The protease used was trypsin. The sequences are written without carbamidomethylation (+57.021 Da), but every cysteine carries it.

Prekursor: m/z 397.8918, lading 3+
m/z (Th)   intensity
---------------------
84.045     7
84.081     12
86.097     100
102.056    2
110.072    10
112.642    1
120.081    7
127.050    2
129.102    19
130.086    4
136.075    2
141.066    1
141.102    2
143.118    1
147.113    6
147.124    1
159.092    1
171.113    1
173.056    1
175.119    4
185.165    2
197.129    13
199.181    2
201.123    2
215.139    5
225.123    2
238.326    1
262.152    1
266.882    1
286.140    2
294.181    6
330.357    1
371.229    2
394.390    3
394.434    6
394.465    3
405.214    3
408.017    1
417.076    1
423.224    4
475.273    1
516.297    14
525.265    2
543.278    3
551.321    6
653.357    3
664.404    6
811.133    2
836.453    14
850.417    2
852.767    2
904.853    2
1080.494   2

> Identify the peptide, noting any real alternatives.
#1 ELIGDLKEFK - 99%

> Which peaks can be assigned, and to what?
Imm-E-H2O = 84.045, Imm-K-NH3 = 84.081, Imm-L/I = 86.097, a1 = 102.056, Imm-F = 120.081, y1-H2O = 129.102, y1-NH3 = 130.086, int(IG-CO) = 143.118, y1 = 147.113, int(IG) = 171.113, int(GD) = 173.056, a2 = 215.139, b2-H2O = 225.123, int(IGD) = 286.140, y2 = 294.181, int(LKE) = 371.229, y3-H2O = 405.214, y3 = 423.224, y8^2+ = 475.273, y4 = 551.321, y5 = 664.404, y7 = 836.453